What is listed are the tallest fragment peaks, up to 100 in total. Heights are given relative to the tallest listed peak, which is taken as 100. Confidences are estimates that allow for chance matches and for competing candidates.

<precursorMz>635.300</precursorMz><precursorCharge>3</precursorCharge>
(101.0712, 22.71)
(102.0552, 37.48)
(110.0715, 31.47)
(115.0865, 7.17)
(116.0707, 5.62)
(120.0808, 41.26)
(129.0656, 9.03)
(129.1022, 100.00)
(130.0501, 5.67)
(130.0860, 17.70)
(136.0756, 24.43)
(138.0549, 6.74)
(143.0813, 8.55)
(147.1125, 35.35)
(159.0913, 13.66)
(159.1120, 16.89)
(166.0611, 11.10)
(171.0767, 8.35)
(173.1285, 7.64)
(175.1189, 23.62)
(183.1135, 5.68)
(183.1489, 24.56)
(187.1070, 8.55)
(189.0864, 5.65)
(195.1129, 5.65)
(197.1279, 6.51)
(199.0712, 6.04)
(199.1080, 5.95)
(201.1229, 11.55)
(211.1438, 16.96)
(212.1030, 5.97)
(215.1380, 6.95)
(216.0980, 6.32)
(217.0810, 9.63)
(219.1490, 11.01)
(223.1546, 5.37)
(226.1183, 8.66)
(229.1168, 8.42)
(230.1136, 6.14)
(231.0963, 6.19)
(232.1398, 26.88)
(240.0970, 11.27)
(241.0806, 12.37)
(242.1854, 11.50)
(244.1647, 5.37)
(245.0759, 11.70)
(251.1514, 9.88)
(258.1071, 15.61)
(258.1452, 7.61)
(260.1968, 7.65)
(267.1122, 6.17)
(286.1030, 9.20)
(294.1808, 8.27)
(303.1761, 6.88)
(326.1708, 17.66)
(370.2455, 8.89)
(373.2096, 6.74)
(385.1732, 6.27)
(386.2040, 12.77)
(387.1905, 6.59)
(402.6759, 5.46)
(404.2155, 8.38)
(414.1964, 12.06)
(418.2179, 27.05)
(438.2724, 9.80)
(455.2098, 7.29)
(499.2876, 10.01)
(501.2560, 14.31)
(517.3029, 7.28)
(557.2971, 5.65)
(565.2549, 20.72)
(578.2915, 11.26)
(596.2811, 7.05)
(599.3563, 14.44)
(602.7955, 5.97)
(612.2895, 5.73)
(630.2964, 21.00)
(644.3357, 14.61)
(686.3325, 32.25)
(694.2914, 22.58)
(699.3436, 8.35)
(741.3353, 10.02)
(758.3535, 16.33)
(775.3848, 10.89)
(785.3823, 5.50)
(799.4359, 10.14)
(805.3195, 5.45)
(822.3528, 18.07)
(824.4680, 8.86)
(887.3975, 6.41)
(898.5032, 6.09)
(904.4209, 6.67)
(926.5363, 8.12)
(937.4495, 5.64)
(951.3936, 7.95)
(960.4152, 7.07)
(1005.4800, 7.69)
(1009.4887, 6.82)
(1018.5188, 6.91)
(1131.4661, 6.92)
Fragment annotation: {"175.1189": "y1 +R", "232.1398": "y2 +G", "418.2179": "y3 +W", "565.2549": "y4 +M(+15.99)", "694.2914": "y5 +E", "822.3528": "y6 +Q", "951.3936": "y7 +E", "242.1854": "b2 +IK", "370.2455": "b3 +Q", "499.2876": "b4 +E", "501.2560": "y4-CH4SO", "630.2964": "y5-CH4SO", "758.3535": "y6-CH4SO", "805.3195": "y6-NH3", "402.6759": "y6-H2O++", "1131.4661": "y9-CH4SO", "887.3975": "y14-NH3++", "404.2155": "b7-NH3++", "101.0712": "imm. Q", "102.0552": "imm. E", "159.0913": "imm. W"}
Ranked matches:
  IKQEPLDEEQEM(+15.99)WGR	very high, 99%
Bonds covered: 10 of 14; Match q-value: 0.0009; Organism: Drosophila melanogaster; Precursor neutral mass: 1902.878 Da; Order not fixed by the main ion series: I1-K2, P5-E8

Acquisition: The sample analysed here came from Drosophila melanogaster. Enzymatic digestion was performed using trypsin. Instrument = Q Exactive; fragmentation = HCD.